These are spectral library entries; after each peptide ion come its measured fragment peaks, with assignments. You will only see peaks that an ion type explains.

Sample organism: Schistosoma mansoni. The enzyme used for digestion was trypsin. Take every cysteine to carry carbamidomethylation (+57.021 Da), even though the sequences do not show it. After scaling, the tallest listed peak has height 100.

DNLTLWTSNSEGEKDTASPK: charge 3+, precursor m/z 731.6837
159.092 / 36% "immonium W"
187.144 / 14% "int(LT-28)"
197.129 / 4% "int(LT-18)"
202.082 / 15% "a2"
212.066 / 15% "b2-18"
213.050 / 12% "b2-17"
215.139 / 10% "int(LT)"
226.155 / 8% "y2-18"
230.077 / 100% "b2"
244.166 / 44% "y2"
260.140 / 5% "int(WT-28)"
272.175 / 6% "int(LW-28)"
288.135 / 5% "int(WT)"
300.170 / 9% "int(LW)"
315.167 / 5% "a3"
325.151 / 4% "b3-18"
331.198 / 17% "y3"
343.161 / 15% "b3"
401.219 / 4% "int(TLW)"
426.198 / 31% "b4-18"
444.209 / 10% "b4"
503.283 / 16% "y5"
522.256 / 3% "y10-18(2+)"
539.284 / 8% "b5-18"
618.309 / 13% "y6"
675.312 / 7% "y13(2+)"
746.403 / 10% "y7"
896.399 / 14% "b16(2+)"
932.465 / 33% "y9"
1148.542 / 28% "y11"
1262.580 / 13% "y12"
1332.593 / 3% "y13-17"
1349.618 / 20% "y13"
1432.645 / 3% "y14-18"
1433.634 / 3% "y14-17"
1450.666 / 50% "y14"
1636.743 / 15% "y15"
ID confidence: 0.99

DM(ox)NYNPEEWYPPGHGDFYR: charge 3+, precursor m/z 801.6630
175.119 / 6% "y1"
199.071 / 2% "b2-64"
199.107 / 4% "int(PE-28)"
212.102 / 2% "int(NP)"
227.102 / 7% "int(PE)"
250.118 / 3% "int(NY-28)"
263.069 / 12% "b2"
278.113 / 3% "int(NY)"
313.114 / 4% "b3-64"
316.128 / 1% "int(EW)"
341.147 / 1% "int(NPE)"
356.145 / 12% "int(PEE)"
377.112 / 7% "b3"
470.187 / 3% "int(NPEE)"
485.251 / 12% "y3"
512.178 / 2% "a4"
514.236 / 4% "y9-18(2+)"
540.177 / 3% "b4"
542.224 / 5% "int(PEEW)"
561.238 / 3% "int(PPGHGD)"
611.261 / 1% "int(PGHGDF)"
657.301 / 6% "y5"
705.286 / 3% "int(PEEWY)"
794.355 / 8% "y6"
851.377 / 13% "y7"
930.423 / 2% "y8-18"
931.408 / 2% "y8-17"
948.430 / 37% "y8"
1027.464 / 10% "y9-18"
1045.485 / 100% "y9"
1208.548 / 13% "y10"
1394.636 / 7% "y11"
1523.671 / 3% "y12"
ID confidence: 0.99

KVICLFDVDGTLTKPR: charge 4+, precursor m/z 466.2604
133.043 / 8% "immonium C(cam)"
175.119 / 17% "y1"
255.145 / 5% "y2-17"
256.093 / 6% "int(DGT-18)"
272.171 / 32% "y2"
274.104 / 4% "int(DGT)"
313.261 / 5% "a3"
323.244 / 4% "b3-18"
341.255 / 8% "b3"
387.208 / 6% "int(ICL)"
400.267 / 14% "y3"
444.250 / 12% "y8(2+)"
501.285 / 18% "b4"
501.319 / 38% "y4"
551.296 / 5% "y10(2+)"
614.399 / 29% "y5"
715.444 / 5% "y6"
772.467 / 74% "y7"
869.482 / 6% "y8-18"
887.495 / 100% "y8"
ID confidence: 0.99